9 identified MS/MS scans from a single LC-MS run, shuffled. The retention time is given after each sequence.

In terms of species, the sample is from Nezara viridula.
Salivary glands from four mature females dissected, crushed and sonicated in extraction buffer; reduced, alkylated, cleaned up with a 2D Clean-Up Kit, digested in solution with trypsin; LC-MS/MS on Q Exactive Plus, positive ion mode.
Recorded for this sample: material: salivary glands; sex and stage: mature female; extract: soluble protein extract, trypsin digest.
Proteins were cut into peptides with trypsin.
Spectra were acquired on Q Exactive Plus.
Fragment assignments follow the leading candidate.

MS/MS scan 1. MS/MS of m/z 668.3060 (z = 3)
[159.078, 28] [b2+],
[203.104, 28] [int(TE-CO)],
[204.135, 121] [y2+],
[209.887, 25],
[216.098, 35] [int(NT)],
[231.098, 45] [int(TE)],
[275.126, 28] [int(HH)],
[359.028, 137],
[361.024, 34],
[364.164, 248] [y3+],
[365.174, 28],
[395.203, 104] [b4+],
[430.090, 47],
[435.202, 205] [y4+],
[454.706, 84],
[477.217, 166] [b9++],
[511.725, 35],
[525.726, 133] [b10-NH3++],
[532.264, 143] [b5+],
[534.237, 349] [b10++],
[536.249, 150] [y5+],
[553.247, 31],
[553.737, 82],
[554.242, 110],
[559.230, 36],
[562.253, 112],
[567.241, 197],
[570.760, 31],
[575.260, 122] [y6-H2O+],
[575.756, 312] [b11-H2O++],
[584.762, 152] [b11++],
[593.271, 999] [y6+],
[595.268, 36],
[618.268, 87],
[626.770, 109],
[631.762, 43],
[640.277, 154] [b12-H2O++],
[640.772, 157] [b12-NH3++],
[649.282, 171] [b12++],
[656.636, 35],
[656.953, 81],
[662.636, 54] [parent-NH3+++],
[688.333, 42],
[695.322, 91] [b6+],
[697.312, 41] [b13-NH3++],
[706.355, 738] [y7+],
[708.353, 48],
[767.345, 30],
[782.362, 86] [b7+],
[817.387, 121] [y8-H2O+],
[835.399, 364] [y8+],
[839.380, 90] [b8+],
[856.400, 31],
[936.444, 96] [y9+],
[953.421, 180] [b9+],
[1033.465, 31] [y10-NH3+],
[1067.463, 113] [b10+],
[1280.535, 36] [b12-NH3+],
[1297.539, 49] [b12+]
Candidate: TGVHHYSGNNTELGTAC[+57.0215]GK
Est. probability: 99%
Recorded at 13.5 min

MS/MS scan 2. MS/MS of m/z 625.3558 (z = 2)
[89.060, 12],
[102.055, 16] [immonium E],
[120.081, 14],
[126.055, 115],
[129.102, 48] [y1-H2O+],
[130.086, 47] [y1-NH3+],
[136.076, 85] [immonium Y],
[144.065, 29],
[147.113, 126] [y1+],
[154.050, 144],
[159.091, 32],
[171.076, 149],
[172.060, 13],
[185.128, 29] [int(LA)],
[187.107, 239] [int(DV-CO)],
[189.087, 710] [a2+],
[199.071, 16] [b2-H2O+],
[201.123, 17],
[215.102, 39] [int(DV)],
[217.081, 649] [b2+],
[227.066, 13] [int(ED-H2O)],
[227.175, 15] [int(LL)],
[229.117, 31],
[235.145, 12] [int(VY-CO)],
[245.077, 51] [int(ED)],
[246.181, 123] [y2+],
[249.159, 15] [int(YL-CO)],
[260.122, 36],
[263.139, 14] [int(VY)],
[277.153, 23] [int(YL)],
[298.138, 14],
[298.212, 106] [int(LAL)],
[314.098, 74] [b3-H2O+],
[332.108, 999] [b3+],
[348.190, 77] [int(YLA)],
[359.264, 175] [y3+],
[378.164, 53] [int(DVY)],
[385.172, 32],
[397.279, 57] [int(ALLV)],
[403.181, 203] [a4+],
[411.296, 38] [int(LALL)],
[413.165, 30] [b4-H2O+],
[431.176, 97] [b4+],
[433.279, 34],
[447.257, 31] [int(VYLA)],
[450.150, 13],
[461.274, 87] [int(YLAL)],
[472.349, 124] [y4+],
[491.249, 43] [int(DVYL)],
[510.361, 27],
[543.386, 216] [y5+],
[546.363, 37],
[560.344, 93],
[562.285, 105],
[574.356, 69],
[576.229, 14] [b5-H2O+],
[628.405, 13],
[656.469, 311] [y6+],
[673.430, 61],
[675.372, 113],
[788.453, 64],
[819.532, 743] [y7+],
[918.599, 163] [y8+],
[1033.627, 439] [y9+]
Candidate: SEDVYLALLVK
Est. probability: 99%
Recorded at 47.8 min

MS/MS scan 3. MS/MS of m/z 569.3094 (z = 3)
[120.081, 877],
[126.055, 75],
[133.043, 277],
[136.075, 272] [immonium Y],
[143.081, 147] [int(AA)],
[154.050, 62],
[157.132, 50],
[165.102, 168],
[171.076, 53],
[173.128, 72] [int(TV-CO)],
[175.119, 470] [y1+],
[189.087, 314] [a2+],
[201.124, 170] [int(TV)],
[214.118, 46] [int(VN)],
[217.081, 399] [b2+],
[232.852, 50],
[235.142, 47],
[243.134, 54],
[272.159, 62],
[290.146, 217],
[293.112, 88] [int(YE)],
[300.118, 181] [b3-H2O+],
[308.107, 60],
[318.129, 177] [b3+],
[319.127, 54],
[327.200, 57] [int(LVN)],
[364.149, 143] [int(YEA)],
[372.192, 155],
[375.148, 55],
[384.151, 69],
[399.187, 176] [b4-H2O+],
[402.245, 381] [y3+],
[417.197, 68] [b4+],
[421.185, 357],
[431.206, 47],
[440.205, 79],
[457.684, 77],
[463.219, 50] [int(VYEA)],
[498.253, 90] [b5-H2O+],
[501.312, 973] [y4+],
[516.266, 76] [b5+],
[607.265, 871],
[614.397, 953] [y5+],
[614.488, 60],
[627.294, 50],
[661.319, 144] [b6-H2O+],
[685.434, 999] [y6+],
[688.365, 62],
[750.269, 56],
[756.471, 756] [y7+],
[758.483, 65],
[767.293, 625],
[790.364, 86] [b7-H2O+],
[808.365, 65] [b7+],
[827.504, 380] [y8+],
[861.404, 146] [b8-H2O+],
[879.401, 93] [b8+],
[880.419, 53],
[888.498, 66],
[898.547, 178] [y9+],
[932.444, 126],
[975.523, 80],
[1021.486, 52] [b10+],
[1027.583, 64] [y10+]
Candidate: SETVVYEAAAALVNLR
Est. probability: 99%
Recorded at 56.5 min

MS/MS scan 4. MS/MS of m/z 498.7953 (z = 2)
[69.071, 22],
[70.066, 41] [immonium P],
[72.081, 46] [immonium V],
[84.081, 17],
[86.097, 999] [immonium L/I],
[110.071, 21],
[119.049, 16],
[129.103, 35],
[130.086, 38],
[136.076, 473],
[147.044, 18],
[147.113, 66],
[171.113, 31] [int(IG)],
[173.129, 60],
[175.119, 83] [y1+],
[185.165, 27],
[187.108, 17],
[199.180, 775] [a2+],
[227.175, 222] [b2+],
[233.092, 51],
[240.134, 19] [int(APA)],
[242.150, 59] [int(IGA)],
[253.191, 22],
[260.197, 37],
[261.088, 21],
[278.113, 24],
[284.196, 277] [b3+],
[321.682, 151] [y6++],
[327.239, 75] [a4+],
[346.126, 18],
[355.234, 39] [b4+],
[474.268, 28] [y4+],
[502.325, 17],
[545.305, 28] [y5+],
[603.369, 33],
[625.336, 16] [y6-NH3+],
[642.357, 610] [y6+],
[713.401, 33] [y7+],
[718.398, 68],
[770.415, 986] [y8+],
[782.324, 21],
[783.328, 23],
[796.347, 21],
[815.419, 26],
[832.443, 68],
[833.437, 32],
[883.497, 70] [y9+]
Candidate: IIGAPAAVER
Est. probability: 99%
Likely also present: YNDTELIK (2+), giving y1+ at 147.11; y2+ at 260.20; b2+ at 278.11; y4+ at 502.33; y5+ at 603.37; y6+ at 718.40; y7+ at 832.44
Recorded at 21.6 min

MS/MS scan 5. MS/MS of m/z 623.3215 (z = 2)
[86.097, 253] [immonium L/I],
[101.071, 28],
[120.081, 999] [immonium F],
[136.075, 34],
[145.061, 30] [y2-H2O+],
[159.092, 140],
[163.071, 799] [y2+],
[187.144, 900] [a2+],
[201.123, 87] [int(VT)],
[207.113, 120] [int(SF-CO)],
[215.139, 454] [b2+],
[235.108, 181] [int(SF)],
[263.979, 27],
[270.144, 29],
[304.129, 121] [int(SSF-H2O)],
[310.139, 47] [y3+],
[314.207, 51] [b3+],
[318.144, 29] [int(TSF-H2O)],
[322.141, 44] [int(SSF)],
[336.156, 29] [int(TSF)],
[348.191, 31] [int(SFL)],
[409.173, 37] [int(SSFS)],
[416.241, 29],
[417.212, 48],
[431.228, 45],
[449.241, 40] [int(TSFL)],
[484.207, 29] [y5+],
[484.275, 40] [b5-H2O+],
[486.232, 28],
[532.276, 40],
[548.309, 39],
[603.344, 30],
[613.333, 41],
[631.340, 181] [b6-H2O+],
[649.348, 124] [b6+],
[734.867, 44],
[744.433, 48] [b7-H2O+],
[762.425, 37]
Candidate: TIVTSFLSSFSG
Est. probability: 99%
Recorded at 61.0 min

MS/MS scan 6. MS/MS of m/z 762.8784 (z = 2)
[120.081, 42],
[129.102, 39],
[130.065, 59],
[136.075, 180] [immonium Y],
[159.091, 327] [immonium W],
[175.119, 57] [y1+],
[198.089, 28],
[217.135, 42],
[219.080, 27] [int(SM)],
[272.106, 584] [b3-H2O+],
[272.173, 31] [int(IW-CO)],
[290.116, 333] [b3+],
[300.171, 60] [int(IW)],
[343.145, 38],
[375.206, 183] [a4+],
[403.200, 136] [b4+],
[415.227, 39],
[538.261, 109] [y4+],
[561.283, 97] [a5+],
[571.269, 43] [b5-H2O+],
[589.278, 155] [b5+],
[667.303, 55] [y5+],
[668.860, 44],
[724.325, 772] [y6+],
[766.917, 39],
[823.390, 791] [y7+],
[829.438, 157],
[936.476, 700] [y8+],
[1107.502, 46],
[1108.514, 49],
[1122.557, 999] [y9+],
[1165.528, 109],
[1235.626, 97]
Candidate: ASMIWIVGEYAER
Est. probability: 99%
Recorded at 49.5 min

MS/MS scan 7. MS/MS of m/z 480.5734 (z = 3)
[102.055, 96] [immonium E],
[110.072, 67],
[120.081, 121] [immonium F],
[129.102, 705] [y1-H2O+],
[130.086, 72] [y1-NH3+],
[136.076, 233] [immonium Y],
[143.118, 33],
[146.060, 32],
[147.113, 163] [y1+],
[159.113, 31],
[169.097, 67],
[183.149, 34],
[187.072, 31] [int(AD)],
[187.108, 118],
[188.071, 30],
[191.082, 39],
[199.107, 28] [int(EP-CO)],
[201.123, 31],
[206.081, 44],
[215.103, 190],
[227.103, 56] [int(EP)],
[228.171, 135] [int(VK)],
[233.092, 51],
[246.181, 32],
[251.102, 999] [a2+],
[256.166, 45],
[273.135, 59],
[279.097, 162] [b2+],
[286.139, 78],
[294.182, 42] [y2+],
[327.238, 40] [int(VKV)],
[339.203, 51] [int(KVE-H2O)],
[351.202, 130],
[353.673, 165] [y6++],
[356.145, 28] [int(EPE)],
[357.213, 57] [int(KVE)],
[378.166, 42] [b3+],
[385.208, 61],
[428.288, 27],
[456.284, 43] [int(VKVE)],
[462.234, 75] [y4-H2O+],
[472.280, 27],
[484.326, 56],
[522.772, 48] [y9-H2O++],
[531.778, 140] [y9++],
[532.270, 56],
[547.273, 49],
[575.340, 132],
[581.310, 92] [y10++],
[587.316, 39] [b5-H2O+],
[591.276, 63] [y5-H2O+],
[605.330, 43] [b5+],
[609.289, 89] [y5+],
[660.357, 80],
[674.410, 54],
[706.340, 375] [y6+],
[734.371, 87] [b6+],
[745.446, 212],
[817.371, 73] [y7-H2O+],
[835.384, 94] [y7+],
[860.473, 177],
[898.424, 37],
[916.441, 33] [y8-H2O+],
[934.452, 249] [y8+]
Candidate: DYVKVEPEADFK
Est. probability: 99%
Recorded at 25.4 min

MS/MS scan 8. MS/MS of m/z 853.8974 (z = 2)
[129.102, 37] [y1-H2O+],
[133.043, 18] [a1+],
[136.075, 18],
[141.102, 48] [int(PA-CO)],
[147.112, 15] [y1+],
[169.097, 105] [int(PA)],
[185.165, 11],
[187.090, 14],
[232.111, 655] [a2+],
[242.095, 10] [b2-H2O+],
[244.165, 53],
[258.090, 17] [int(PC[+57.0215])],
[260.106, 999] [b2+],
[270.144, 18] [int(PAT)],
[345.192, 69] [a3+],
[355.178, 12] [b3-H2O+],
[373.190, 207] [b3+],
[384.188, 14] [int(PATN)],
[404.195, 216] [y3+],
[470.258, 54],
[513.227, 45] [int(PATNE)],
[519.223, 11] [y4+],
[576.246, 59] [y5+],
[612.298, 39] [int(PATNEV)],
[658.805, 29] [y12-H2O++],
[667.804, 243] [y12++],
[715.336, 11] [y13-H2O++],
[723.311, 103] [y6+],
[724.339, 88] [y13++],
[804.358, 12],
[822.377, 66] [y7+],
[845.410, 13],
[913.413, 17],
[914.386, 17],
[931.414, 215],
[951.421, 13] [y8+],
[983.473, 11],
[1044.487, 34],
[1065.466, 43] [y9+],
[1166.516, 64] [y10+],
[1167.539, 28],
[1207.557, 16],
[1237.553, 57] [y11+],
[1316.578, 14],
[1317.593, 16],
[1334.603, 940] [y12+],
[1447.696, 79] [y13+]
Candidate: C[+57.0215]VIPATNEVFGDPC[+57.0215]K
Est. probability: 98%
Recorded at 36.0 min

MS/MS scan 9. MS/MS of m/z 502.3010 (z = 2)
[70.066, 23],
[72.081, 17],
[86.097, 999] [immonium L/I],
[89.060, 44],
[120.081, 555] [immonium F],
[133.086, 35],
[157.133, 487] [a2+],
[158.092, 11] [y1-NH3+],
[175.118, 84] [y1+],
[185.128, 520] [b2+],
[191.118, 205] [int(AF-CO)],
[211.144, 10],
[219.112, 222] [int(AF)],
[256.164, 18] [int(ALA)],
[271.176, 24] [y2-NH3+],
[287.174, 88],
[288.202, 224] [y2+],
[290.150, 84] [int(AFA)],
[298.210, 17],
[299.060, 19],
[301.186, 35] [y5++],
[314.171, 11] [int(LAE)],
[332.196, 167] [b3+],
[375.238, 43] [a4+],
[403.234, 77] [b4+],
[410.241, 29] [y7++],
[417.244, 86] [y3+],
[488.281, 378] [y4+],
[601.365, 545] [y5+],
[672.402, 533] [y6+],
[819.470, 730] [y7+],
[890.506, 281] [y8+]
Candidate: IAFALAELR
Est. probability: 99%
Recorded at 43.1 min